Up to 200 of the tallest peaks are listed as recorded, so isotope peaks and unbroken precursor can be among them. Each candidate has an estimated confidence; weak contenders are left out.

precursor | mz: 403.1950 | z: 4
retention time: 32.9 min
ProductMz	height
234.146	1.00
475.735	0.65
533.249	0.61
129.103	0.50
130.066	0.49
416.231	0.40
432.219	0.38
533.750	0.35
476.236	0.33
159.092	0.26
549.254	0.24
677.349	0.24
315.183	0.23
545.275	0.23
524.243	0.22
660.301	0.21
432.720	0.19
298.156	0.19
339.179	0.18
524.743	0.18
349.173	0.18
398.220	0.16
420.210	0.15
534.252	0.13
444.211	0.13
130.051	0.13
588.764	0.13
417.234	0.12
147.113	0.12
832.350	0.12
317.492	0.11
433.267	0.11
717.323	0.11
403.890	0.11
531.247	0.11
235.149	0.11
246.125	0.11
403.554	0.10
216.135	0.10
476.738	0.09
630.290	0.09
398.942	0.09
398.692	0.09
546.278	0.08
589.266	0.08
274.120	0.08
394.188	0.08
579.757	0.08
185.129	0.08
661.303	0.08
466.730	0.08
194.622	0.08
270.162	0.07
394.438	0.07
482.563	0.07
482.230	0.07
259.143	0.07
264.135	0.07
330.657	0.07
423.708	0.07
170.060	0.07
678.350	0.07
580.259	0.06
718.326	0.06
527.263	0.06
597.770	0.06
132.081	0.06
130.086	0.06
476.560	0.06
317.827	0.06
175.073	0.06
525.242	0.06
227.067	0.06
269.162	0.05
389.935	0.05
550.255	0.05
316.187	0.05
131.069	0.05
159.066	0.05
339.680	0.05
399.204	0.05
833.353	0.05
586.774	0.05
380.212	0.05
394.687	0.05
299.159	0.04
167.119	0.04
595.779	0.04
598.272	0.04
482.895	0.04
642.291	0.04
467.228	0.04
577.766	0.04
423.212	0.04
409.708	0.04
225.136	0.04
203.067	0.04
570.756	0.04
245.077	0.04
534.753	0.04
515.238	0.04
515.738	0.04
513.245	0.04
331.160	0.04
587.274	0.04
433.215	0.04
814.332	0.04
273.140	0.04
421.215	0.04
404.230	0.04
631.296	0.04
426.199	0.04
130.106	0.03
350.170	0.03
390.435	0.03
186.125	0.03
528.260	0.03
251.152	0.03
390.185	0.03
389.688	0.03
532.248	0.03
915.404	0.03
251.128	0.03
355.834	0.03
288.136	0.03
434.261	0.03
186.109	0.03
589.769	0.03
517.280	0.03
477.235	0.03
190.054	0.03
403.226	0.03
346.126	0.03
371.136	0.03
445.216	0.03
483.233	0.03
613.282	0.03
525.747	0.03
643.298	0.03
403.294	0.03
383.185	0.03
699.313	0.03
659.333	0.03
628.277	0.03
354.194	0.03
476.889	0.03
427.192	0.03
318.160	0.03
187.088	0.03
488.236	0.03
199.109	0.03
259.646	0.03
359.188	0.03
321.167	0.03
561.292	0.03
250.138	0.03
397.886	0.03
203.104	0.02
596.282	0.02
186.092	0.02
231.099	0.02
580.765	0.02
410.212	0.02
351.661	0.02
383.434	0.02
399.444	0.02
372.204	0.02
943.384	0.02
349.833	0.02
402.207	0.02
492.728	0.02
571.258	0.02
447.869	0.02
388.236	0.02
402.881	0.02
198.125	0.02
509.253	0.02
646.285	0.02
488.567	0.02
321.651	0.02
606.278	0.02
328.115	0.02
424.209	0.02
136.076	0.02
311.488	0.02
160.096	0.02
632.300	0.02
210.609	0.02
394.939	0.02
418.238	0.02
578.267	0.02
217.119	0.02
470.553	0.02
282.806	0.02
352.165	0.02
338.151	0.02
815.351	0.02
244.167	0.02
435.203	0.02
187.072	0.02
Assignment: KWTEDSWKEADSK
Confidence: 0.99
PTMs: none
Molecular formula: C71H104N18O25
Monoisotopic mass: 1608.7420 Da
Precursor mass error: +5.5 ppm
Share of listed intensity explained: 69%
Cleavages seen: 11 of 12
From protein: Poly(A)-specific ribonuclease PARN (PARN, O95453)
Location: 525-537
Species: Homo sapiens
Order taken from the database: K1-W2
Identified fragments: 129.10 y1-H2O; 130.09 y1-NH3; 147.11 y1; 159.09 imm(W); 160.10 imm(W) isotope; 175.07 internal-DS-CO; 187.07 internal-AD; 203.07 internal-DS; 203.10 internal-TE-CO; 210.61 y4²⁺; 216.14 y2-H2O; 217.12 y2-NH3; 227.07 internal-ED-H2O; 231.10 internal-TE; 234.15 y2; 235.15 y2 isotope; 245.08 internal-ED; 246.13 internal-SW-CO; 264.14 b4-H2O²⁺; 273.14 b4²⁺; 274.12 internal-SW; 288.14 internal-WT; 298.16 b2-NH3; 299.16 b2-NH3 isotope; 315.18 b2; 316.19 b2 isotope; 317.49 y8³⁺; 317.83 y8³⁺ isotope; 318.16 y8³⁺ 2nd isotope; 321.65 b5-H2O²⁺; 328.12 internal-TED-H2O; 330.66 b5²⁺; 331.16 y3-H2O; 339.18 y6²⁺; 339.68 y6²⁺ isotope; 346.13 internal-TED; 349.17 y3; 355.83 y9³⁺; 388.24 a3; 398.22 b3-H2O; 398.69 prec-H2O⁴⁺; 398.94 prec-NH3⁴⁺; 399.20 b3-NH3; 416.23 b3; 417.23 b3 isotope; 418.24 b3 2nd isotope; 420.21 y4; 421.22 y4 isotope; 423.21 y7-H2O²⁺; 423.71 y7-NH3²⁺; 424.21 y7-NH3²⁺ isotope; 432.22 y7²⁺; 432.72 y7²⁺ isotope; 444.21 internal-KEAD; 445.22 internal-KEAD isotope; 466.73 y8-H2O²⁺; 467.23 y8-H2O²⁺ isotope; 475.74 y8²⁺; 476.24 y8²⁺ isotope; 476.74 y8²⁺ 2nd isotope; 517.28 a4; 524.24 y9-H2O²⁺; 524.74 y9-H2O²⁺ isotope; 525.24 y9-H2O²⁺ 2nd isotope; 525.75 y9-H2O²⁺ 3rd isotope; 527.26 b4-H2O; 531.25 y5-H2O; 532.25 y5-H2O isotope; 533.25 y9²⁺; 533.75 y9²⁺ isotope; 534.25 y9²⁺ 2nd isotope; 534.75 y9²⁺ 3rd isotope; 545.28 b4; 546.28 b4 isotope; 549.25 y5; 550.26 y5 isotope; 586.77 b9-H2O²⁺; 587.27 b9-H2O²⁺ isotope; 588.76 y10-H2O²⁺; 589.27 y10-H2O²⁺ isotope; 589.77 y10-H2O²⁺ 2nd isotope; 595.78 b9²⁺; 596.28 b9²⁺ isotope; 597.77 y10²⁺; 598.27 y10²⁺ isotope; 642.29 b5-H2O; 643.30 b5-H2O isotope; 659.33 y6-H2O; 660.30 b5; 661.30 b5 isotope; 677.35 y6; 678.35 y6 isotope; 915.40 b7-H2O

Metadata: The sample material stems from Homo sapiens. The protease here was trypsin. Fragmentation type: HCD.